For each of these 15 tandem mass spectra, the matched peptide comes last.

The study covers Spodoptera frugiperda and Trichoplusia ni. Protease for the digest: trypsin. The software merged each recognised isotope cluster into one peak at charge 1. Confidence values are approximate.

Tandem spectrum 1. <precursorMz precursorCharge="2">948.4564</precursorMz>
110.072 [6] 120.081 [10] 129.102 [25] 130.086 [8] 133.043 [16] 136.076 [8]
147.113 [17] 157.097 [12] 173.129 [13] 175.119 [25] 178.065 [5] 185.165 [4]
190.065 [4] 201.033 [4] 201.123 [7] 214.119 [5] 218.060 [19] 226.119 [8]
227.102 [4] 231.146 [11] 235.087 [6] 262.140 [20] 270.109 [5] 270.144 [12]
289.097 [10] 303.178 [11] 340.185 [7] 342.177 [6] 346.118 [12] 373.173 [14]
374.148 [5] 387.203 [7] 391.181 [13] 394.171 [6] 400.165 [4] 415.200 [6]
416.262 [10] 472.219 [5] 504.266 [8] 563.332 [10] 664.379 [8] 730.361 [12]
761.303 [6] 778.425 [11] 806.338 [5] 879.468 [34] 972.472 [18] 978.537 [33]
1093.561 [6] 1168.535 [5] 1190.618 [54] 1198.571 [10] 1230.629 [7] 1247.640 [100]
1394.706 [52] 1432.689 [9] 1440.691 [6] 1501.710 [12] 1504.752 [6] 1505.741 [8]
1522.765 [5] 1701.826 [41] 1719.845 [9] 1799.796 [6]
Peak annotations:
175.119: y1
303.178: y2
416.262: y3
563.332: y4
664.379: y5
778.425: y6
879.468: y7
978.537: y8
1093.561: y9
1190.618: y10
1247.640: y11
1394.706: y12
1522.765: y13
157.097: b2
214.119: b3
374.148: b4
1504.752: y13-H2O
1505.741: y13-NH3
129.102: a2
173.129: int. VT-CO
190.065: int. GC[+57.0215]-CO
201.123: int. VT
218.060: int. GC[+57.0215]
270.109: int. GPD
289.097: int. C[+57.0215]Q
346.118: int. GC[+57.0215]Q
120.081: imm. F
133.043: imm. C(cam)
Candidate sequences:
  GVGC[+57.0215]QFGPDVTNTFLQR (99%)
PTMs: carbamidomethylation on C4
Monoisotopic mass: 1894.8996 Da
Matched intensity: 61%
Bonds covered: 15 of 16
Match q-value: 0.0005
Observed mass: 1894.898 Da

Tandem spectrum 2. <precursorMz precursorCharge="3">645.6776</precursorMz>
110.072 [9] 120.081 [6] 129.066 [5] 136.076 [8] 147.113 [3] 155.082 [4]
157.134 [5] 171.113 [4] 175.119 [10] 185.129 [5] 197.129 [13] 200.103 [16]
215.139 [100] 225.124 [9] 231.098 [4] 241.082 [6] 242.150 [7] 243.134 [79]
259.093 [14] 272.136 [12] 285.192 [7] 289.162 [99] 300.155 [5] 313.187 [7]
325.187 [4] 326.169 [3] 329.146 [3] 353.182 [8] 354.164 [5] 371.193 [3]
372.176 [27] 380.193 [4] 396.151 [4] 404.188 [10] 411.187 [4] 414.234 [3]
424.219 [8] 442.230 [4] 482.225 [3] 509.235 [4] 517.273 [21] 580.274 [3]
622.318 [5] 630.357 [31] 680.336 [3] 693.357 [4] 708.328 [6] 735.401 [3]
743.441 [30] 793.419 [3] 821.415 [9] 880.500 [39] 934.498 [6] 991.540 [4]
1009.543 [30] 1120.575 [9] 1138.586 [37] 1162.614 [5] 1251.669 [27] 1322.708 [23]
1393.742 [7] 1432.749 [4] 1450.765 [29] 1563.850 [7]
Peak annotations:
175.119: y1
289.162: y2
404.188: y3
517.273: y4
630.357: y5
743.441: y6
880.500: y7
1009.543: y8
1138.586: y9
1251.669: y10
1322.708: y11
1393.742: y12
1450.765: y13
1563.850: y14
243.134: b2
372.176: b3
272.136: y2-NH3
991.540: y8-H2O
1120.575: y9-H2O
1432.749: y13-H2O
225.124: b2-H2O
354.164: b3-H2O
215.139: a2
129.066: int. GA
157.134: int. AL-CO
171.113: int. LG
185.129: int. AL
200.103: int. GAA
231.098: int. EE-CO
241.082: int. EE-H2O
242.150: int. LGA
259.093: int. EE
300.155: int. ELG
313.187: int. LGAA
371.193: int. ELGA
380.193: int. EHL
396.151: int. EEH
509.235: int. LEEH
110.072: imm. H
Candidate sequences:
  LEELGAALEEHLILDNR (99%)
PTMs: none
Monoisotopic mass: 1934.0109 Da
Matched intensity: 85%
Bonds covered: 15 of 16
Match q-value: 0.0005
Observed mass: 1934.011 Da

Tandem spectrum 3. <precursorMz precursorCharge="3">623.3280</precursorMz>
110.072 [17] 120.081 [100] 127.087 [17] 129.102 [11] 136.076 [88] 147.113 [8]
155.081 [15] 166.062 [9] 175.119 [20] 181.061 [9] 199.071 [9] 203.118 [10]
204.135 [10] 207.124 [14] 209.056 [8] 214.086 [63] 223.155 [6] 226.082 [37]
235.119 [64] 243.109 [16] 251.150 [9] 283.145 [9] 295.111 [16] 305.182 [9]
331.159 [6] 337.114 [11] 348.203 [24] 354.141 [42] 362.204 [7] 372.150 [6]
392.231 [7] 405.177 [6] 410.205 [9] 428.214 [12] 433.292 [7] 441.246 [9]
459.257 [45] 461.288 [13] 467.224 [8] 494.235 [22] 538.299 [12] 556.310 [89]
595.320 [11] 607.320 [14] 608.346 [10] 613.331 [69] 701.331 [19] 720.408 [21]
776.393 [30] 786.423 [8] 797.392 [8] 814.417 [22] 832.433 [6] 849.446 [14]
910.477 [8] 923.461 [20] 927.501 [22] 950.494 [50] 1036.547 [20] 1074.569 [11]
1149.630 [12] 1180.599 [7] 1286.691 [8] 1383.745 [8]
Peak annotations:
147.113: y1
204.135: y2
305.182: y3
362.204: y4
459.257: y5
556.310: y6
613.331: y7
776.393: y8
923.461: y9
1036.547: y10
1149.630: y11
1286.691: y12
1383.745: y13
372.150: b3
832.433: b7
129.102: y1-H2O
441.246: y5-H2O
538.299: y6-H2O
595.320: y7-H2O
226.082: b2-H2O
354.141: b3-H2O
467.224: b4-H2O
701.331: b6-H2O
814.417: b7-H2O
927.501: b8-H2O
1074.569: b9-H2O
127.087: int. GP-CO
155.081: int. GP
207.124: int. PH-CO
223.155: int. HL-CO
235.119: int. PH
243.109: int. NQ
251.150: int. HL
348.203: int. LPH
410.205: int. PPGTG
461.288: int. LPHL
110.072: imm. H
120.081: imm. F
136.076: imm. Y
Candidate sequences:
  ENQLPHLLFYGPPGTGK (99%)
PTMs: none
Monoisotopic mass: 1866.9628 Da
Matched intensity: 72%
Bonds covered: 14 of 16
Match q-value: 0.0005
Observed mass: 1866.962 Da

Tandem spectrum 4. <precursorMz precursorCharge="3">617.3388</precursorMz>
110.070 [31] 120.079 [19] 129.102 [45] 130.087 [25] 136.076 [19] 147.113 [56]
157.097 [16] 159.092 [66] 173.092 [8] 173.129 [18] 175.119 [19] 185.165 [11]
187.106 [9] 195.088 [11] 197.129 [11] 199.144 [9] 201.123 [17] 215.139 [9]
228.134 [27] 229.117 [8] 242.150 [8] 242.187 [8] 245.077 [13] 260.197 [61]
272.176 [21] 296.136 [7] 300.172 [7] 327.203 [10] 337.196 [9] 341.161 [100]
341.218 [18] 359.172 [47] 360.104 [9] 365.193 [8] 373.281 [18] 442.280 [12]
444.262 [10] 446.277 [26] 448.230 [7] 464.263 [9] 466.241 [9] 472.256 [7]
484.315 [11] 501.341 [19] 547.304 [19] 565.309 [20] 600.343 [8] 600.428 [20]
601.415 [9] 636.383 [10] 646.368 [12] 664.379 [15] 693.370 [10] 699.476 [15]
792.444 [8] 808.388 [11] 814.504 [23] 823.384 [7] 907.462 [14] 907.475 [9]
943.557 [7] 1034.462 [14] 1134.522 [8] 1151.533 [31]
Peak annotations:
147.113: y1
260.197: y2
373.281: y3
501.341: y4
699.476: y6
814.504: y7
157.097: b2
327.203: b4
464.263: b5
565.309: b6
664.379: b7
792.444: b8
907.462: b9
1151.533: b11
130.087: y1-NH3
484.315: y4-NH3
547.304: b6-H2O
646.368: b7-H2O
129.102: a2
242.187: a3
636.383: a7
173.129: int. TV-CO
195.088: int. GH
199.144: int. VV
201.123: int. TV
228.134: int. VQ
242.150: int. QL
245.077: int. DE
296.136: int. GHT
341.218: int. VQL
360.104: int. DED
365.193: int. GLGH
466.241: int. HTVQ
110.070: imm. H
Candidate sequences:
  VGLGHTVQDEDVVQLIK (99%)
PTMs: none
Monoisotopic mass: 1848.9945 Da
Matched intensity: 54%
Bonds covered: 13 of 16
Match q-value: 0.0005
From protein: Developmentally-regulated GTP-binding protein 2 (LOC118264348, A0A2H1VPR7)
Observed mass: 1848.995 Da

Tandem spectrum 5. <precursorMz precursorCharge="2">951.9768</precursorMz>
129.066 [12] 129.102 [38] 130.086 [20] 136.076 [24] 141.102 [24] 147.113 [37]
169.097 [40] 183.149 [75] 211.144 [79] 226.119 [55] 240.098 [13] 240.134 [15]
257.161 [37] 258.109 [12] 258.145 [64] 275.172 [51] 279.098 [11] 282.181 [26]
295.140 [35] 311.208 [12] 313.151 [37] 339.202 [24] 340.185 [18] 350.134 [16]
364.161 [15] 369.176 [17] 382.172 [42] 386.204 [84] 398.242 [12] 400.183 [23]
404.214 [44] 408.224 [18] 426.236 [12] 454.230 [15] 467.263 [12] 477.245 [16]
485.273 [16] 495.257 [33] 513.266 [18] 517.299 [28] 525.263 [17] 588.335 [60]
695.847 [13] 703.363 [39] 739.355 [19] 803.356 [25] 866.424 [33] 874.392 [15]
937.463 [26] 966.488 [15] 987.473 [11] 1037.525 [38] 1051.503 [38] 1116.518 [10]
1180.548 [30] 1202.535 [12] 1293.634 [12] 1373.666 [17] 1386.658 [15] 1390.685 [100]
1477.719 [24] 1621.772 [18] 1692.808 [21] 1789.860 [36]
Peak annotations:
147.113: y1
275.172: y2
404.214: y3
517.299: y4
588.335: y5
703.363: y6
866.424: y7
937.463: y8
1051.503: y9
1180.548: y10
1293.634: y11
1390.685: y12
695.847: y12(2+)
1477.719: y13
1621.772: y15
1692.808: y16
1789.860: y17
211.144: b2
282.181: b3
339.202: b4
426.236: b5
513.266: b6
966.488: b10
1037.525: b11
1386.658: b14
129.102: y1-H2O
130.086: y1-NH3
257.161: y2-H2O
258.145: y2-NH3
386.204: y3-H2O
1373.666: y12-NH3
408.224: b5-H2O
495.257: b6-H2O
183.149: a2
311.208: a4
398.242: a5
485.273: a6
129.066: int. AG
141.102: int. PA-CO
169.097: int. PA
226.119: int. PAG
240.098: int. EQ-H2O
258.109: int. EQ
279.098: int. YD
313.151: int. PAGS
340.185: int. PLE
350.134: int. AYD
400.183: int. PAGSS
454.230: int. PLEN
525.263: int. PLENA
136.076: imm. Y
Candidate sequences:
  LPAGSSPLENAYDAIEQK (99%)
PTMs: none
Monoisotopic mass: 1901.9371 Da
Matched intensity: 87%
Bonds covered: 17 of 17
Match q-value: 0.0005
Observed mass: 1901.939 Da

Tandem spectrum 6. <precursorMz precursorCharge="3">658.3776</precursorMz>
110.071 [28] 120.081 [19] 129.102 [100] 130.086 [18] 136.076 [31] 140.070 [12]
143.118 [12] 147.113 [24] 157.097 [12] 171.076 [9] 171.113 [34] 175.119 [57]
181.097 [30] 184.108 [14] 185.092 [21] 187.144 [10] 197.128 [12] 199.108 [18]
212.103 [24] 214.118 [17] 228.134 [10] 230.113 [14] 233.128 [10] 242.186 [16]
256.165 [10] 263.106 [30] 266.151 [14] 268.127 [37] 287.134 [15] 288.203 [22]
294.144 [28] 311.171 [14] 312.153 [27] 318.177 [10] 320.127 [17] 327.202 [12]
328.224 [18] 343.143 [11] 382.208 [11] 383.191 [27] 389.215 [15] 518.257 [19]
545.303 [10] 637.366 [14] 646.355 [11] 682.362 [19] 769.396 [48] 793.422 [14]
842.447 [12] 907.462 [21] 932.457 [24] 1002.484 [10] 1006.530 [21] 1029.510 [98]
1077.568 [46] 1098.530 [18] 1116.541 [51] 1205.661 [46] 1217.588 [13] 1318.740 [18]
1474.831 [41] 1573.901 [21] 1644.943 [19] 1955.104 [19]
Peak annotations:
147.113: y1
318.177: y4
389.215: y5
518.257: y6
646.355: y7
793.422: y8
907.462: y9
1006.530: y10
1077.568: y11
1205.661: y12
1318.740: y13
1474.831: y15
1573.901: y16
1644.943: y17
230.113: b2
129.102: y1-H2O
130.086: y1-NH3
212.103: b2-H2O
311.171: b3-H2O
312.153: b3-NH3
382.208: b4-H2O
383.191: b4-NH3
637.366: b7-H2O
228.134: int. AVG
256.165: int. VGV
327.202: int. VAVG
120.081: imm. F
Candidate sequences:
  QTVAVGVIKAVNFKEAGGGK (99%)
PTMs: none
Monoisotopic mass: 1972.1106 Da
Matched intensity: 42%
Bonds covered: 15 of 19
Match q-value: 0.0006
From protein: Elongation factor 1-alpha (LOC118272072, A0A0K2CTM2)
Observed mass: 1972.111 Da

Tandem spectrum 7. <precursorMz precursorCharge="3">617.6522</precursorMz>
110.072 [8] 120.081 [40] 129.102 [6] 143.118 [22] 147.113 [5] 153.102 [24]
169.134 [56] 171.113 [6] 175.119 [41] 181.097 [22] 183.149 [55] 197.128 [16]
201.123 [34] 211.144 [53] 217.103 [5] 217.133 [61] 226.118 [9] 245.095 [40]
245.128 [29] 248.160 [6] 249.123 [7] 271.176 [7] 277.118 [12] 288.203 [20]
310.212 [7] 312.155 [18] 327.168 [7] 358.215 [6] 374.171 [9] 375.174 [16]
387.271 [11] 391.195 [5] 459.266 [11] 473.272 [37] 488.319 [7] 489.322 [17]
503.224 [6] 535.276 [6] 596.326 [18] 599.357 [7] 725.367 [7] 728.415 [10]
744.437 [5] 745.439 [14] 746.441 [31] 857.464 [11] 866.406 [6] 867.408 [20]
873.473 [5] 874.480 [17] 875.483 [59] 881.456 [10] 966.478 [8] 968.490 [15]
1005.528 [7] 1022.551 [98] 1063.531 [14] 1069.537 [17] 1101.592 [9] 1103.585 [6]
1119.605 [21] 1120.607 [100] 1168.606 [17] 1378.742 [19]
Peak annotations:
175.119: y1
288.203: y2
459.266: y4
596.326: y5
725.367: y6
881.456: y8
968.490: y9
1069.537: y10
535.276: y10(2+)
1168.606: y11
1378.742: y13
271.176: y2-NH3
201.123: a2
110.072: imm. H
Candidate sequences:
  DIPM[+15.9949]PLVTSGVEHGNLR (99%)
PTMs: oxidation on M4
Monoisotopic mass: 1849.9356 Da
Matched intensity: 18%
Bonds covered: 10 of 16
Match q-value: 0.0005
Observed mass: 1849.935 Da

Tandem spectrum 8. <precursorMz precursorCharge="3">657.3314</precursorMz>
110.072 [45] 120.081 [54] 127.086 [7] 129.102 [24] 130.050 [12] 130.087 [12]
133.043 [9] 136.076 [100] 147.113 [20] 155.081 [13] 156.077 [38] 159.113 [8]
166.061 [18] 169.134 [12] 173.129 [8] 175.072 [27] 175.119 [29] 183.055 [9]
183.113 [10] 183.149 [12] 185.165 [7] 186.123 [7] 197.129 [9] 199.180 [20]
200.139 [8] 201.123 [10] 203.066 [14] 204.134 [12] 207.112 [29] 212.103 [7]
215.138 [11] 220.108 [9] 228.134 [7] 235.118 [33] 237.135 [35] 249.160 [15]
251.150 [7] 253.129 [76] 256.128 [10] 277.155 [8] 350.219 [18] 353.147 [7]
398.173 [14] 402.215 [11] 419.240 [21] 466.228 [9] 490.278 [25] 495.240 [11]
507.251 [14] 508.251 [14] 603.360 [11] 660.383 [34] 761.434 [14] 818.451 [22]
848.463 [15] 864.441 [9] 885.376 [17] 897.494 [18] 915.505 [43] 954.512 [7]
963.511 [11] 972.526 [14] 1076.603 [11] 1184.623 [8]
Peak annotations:
175.119: y1
419.240: y3
490.278: y4
603.360: y5
660.383: y6
761.434: y7
818.451: y8
915.505: y9
972.526: y10
203.066: b2
885.376: b8
402.215: y3-NH3
897.494: y9-H2O
954.512: y10-H2O
175.072: a2
212.103: int. GPG
256.128: int. PGT
495.240: int. PHIM[+15.9949]
110.072: imm. H
120.081: imm. F
Candidate sequences:
  DSSTPHIM[+15.9949]IGPGTGLAPFR (99%)
PTMs: oxidation on M8
Monoisotopic mass: 1968.9727 Da
Matched intensity: 37%
Bonds covered: 11 of 18
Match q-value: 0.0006
Observed mass: 1968.972 Da

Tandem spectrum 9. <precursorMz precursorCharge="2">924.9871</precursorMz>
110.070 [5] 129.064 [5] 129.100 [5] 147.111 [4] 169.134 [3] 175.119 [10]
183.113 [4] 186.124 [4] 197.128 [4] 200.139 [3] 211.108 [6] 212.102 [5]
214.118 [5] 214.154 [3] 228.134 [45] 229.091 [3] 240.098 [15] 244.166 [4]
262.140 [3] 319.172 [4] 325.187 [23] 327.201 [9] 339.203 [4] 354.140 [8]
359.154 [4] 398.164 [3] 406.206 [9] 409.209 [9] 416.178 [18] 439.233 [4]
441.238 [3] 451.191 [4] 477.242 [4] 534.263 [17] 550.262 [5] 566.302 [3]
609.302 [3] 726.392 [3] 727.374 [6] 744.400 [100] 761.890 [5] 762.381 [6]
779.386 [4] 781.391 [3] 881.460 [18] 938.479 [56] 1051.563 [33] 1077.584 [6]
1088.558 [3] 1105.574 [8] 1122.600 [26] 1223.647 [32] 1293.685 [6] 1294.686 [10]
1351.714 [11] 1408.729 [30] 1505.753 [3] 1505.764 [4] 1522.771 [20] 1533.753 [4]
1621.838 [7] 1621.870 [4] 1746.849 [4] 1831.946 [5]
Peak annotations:
175.119: y1
319.172: y3
406.206: y4
477.242: y5
534.263: y6
744.400: y8
881.460: y9
938.479: y10
1051.563: y11
1122.600: y12
1223.647: y13
1294.686: y14
1351.714: y15
1408.729: y16
1522.771: y17
761.890: y17(2+)
1621.838: y18
228.134: b2
327.201: b3
727.374: b8
1105.574: b12
726.392: y8-H2O
1505.753: y17-NH3
211.108: b2-NH3
609.302: b7-NH3
781.391: b9-NH3
1088.558: b12-NH3
200.139: a2
1077.584: a12
186.124: int. NV-CO
214.118: int. NV
229.091: int. NGG
339.203: int. PLGA
110.070: imm. H
Candidate sequences:
  LNVNGGATALGHPLGASGSR (99%)
PTMs: none
Monoisotopic mass: 1847.9602 Da
Matched intensity: 74%
Bonds covered: 16 of 19
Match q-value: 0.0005
Observed mass: 1847.960 Da

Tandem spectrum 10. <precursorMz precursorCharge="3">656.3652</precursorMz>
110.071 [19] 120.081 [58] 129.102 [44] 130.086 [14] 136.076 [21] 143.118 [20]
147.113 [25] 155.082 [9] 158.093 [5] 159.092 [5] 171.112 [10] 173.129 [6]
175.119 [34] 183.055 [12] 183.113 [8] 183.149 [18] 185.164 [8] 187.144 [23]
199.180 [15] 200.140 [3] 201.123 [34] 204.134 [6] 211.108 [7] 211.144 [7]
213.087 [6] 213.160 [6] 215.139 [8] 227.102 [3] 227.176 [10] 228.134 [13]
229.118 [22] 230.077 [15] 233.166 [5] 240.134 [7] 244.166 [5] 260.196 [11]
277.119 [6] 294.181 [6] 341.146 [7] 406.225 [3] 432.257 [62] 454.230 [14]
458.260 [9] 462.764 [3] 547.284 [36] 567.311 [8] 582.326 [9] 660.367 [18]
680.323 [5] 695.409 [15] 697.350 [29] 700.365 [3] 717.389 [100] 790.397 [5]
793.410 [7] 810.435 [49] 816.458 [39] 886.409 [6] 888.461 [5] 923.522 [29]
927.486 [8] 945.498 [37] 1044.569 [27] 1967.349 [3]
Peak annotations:
175.119: y1
432.257: y4
547.284: y5
660.367: y6
717.389: y7
816.458: y8
945.498: y9
1044.569: y10
229.118: b2
697.350: b6
810.435: b7
923.522: b8
158.093: y1-NH3
700.365: y7-NH3
927.486: y9-H2O
211.108: b2-H2O
680.323: b6-NH3
793.410: b7-NH3
567.311: b10-H2O(2+)
201.123: a2
143.118: int. GL-CO
171.112: int. GL
185.164: int. LV-CO
199.180: int. LL-CO
200.140: int. NL-CO
213.160: int. LV
227.102: int. PE
227.176: int. LL
228.134: int. NL
341.146: int. PEN
454.230: int. PENL
Candidate sequences:
  DIKPENLLVEVGLDGSIR (99%)
PTMs: none
Monoisotopic mass: 1966.0735 Da
Matched intensity: 62%
Bonds covered: 11 of 17
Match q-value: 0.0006
Observed mass: 1966.074 Da

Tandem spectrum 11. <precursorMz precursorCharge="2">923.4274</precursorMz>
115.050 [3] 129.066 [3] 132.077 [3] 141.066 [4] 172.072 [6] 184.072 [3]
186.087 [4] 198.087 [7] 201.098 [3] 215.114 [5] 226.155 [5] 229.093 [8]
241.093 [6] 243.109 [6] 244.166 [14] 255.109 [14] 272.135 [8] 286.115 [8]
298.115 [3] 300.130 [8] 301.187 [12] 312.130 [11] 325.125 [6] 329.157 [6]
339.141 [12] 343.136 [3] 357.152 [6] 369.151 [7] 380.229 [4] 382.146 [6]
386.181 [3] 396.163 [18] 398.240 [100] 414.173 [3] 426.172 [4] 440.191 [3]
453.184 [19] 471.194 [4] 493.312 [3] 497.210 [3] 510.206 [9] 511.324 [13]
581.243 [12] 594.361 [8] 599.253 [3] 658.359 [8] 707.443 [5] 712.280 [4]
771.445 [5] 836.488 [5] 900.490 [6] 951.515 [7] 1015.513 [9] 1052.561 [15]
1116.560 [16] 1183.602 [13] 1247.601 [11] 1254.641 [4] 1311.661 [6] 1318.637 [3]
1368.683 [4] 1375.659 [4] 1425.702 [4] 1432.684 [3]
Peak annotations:
244.166: y2
301.187: y3
398.240: y4
511.324: y5
658.359: y6
771.445: y7
900.490: y8
1015.513: y9
1116.560: y10
1247.601: y11
1318.637: y12
1375.659: y13
1432.684: y14
129.066: b2
186.087: b3
243.109: b4
300.130: b5
357.152: b6
414.173: b7
471.194: b8
599.253: b10
226.155: y2-H2O
380.229: y4-H2O
594.361: y6-CH4SO
707.443: y7-CH4SO
836.488: y8-CH4SO
951.515: y9-CH4SO
1052.561: y10-CH4SO
1183.602: y11-CH4SO
1254.641: y12-CH4SO
1311.661: y13-CH4SO
1368.683: y14-CH4SO
1425.702: y15-CH4SO
339.141: b6-H2O
396.163: b7-H2O
453.184: b8-H2O
510.206: b9-H2O
581.243: b10-H2O
712.280: b11-H2O
215.114: a4
272.135: a5
329.157: a6
386.181: a7
115.050: int. GG
172.072: int. GGG
229.093: int. GGGG
Candidate sequences:
  GAGGGGGGGAMTDEIM[+15.9949]LPGPK (99%)
PTMs: oxidation on M16
Monoisotopic mass: 1844.8397 Da
Matched intensity: 82%
Bonds covered: 18 of 20
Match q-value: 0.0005
From protein: Far upstream element-binding protein 1 isoform X3 (LOC118277075, A0A2H1WFS5)
Observed mass: 1844.840 Da

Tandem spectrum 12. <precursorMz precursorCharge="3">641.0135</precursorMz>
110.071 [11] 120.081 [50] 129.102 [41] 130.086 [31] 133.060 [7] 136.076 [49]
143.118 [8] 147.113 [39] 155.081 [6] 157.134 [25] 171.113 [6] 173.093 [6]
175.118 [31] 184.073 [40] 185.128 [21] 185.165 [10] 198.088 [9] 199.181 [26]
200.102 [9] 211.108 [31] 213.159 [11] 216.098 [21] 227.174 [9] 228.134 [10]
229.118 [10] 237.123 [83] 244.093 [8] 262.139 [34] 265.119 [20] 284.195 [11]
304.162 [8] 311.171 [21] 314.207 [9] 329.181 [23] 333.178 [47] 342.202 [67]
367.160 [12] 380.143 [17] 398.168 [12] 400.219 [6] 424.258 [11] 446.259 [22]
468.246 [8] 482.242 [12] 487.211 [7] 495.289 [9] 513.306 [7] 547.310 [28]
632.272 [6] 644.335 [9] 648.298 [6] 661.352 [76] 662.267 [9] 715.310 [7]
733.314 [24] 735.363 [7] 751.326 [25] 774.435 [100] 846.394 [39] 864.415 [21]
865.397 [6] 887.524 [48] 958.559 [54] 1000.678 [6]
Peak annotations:
147.113: y1
262.139: y2
333.178: y3
446.259: y4
547.310: y5
661.352: y6
774.435: y7
887.524: y8
958.559: y9
265.119: b2
380.143: b3
751.326: b7
864.415: b8
129.102: y1-H2O
130.086: y1-NH3
733.314: b7-H2O
846.394: b8-H2O
237.123: a2
143.118: int. VA-CO
155.081: int. AT-H2O
157.134: int. AL-CO
171.113: int. VA
173.093: int. AT
185.128: int. AL
185.165: int. LV-CO
198.088: int. NT-H2O
199.181: int. LI-CO
200.102: int. QA
213.159: int. LV
216.098: int. NT
227.174: int. LI
228.134: int. IN
244.093: int. DQ
284.195: int. ALV
311.171: int. INT-H2O
329.181: int. INT
400.219: int. NTLA
136.076: imm. Y
Candidate sequences:
  TYDQATALVALINTLADK (99%)
PTMs: none
Monoisotopic mass: 1920.0204 Da
Matched intensity: 72%
Bonds covered: 13 of 17
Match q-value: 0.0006
Observed mass: 1920.019 Da

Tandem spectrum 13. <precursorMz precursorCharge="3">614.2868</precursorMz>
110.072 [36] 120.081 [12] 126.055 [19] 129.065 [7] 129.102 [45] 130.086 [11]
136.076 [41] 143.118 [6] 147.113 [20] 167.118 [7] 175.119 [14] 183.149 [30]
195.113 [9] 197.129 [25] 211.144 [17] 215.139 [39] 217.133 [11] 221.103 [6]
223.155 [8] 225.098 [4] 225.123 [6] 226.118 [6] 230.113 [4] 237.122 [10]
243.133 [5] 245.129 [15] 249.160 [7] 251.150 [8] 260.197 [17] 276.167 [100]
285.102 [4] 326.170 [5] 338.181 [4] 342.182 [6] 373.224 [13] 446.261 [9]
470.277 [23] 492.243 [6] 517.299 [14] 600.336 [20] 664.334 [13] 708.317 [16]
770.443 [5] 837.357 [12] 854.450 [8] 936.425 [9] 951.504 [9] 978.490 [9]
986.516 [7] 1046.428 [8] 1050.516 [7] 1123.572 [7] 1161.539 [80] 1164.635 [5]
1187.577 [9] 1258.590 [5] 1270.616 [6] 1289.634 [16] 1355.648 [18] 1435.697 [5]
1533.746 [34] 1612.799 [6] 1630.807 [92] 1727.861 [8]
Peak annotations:
147.113: y1
260.197: y2
446.261: y4
517.299: y5
664.334: y6
1050.516: y10
1187.577: y11
243.133: b2
129.102: y1-H2O
130.086: y1-NH3
600.336: y6-CH4SO
770.443: y8-CH4SO
986.516: y10-CH4SO
1123.572: y11-CH4SO
1270.616: y12-CH4SO
225.123: b2-H2O
326.170: b3-H2O
1046.428: b9-H2O
215.139: a2
110.072: imm. H
136.076: imm. Y
Candidate sequences:
  ELTYM[+15.9949]HSEGIM[+15.9949]AGELK (99%)
PTMs: oxidation on M5 and oxidation on M11
Monoisotopic mass: 1839.8383 Da
Matched intensity: 32%
Bonds covered: 8 of 15
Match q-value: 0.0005
Observed mass: 1839.839 Da

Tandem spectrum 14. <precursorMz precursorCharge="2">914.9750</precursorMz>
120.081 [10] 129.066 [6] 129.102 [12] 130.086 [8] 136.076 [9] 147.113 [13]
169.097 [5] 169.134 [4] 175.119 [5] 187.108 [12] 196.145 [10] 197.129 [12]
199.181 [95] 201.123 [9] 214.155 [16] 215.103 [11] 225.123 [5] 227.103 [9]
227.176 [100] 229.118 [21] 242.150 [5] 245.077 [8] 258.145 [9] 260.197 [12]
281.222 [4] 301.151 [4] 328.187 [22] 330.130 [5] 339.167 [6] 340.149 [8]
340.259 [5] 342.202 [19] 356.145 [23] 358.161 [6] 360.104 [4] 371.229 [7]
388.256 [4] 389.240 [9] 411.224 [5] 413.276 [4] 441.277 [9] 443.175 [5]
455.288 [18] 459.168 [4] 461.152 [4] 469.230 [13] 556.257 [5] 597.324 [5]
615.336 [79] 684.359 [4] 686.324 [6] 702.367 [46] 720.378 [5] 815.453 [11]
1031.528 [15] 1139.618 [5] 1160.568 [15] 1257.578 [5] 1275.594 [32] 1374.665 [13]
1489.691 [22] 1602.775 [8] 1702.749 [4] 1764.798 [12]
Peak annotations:
147.113: y1
260.197: y2
389.240: y3
615.336: y5
702.367: y6
815.453: y7
1031.528: y9
1160.568: y10
1275.594: y11
1374.665: y12
1489.691: y13
1602.775: y14
227.176: b2
340.259: b3
455.288: b4
129.102: y1-H2O
130.086: y1-NH3
371.229: y3-H2O
597.324: y5-H2O
684.359: y6-H2O
1257.578: y11-H2O
199.181: a2
187.108: int. DV-CO
201.123: int. LS
215.103: int. DV
227.103: int. PE
229.118: int. ID
245.077: int. DE
328.187: int. IDV
330.130: int. DVD
342.202: int. LID
356.145: int. PEE
360.104: int. DED
443.175: int. SPEE
461.152: int. DEDT
469.230: int. PEEL
Candidate sequences:
  LLIDVDEDTLSPEELK (99%)
PTMs: none
Monoisotopic mass: 1827.9353 Da
Matched intensity: 79%
Bonds covered: 12 of 15
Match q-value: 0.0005
Observed mass: 1827.935 Da

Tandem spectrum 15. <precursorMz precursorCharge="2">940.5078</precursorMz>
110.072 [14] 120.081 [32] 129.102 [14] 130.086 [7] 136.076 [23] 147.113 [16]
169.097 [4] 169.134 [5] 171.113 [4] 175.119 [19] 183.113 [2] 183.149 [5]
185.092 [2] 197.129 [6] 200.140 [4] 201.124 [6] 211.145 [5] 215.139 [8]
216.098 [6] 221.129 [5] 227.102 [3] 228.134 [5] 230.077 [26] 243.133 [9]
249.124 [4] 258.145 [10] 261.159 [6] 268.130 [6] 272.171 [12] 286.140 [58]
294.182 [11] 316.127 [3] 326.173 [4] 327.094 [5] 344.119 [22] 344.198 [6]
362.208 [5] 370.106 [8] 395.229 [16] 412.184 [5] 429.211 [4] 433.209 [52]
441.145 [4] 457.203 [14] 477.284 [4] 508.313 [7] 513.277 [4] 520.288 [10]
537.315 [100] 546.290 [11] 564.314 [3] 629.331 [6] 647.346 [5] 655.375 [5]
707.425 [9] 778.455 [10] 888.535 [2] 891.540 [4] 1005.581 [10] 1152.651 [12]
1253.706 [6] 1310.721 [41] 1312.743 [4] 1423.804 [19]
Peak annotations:
175.119: y1
272.171: y2
537.315: y5
707.425: y7
778.455: y8
891.540: y9
1005.581: y10
1152.651: y11
1253.706: y12
1310.721: y13
1423.804: y14
230.077: b2
344.119: b3
457.203: b4
520.288: y5-NH3
647.346: y13-NH3(2+)
327.094: b3-NH3
316.127: a3
429.211: a4
169.097: int. PA
171.113: int. LG
183.149: int. IP-CO
200.140: int. NL-CO
211.145: int. IP
221.129: int. TF-CO
228.134: int. NL
249.124: int. TF
120.081: imm. F
Candidate sequences:
  DNNLLGTFNLAGIPPAPR (99%)
PTMs: none
Monoisotopic mass: 1878.9952 Da
Matched intensity: 53%
Bonds covered: 13 of 17
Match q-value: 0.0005
From protein: Heat shock protein 68 (SFRICE007371.2, A0A2H1WPI7)
Observed mass: 1879.001 Da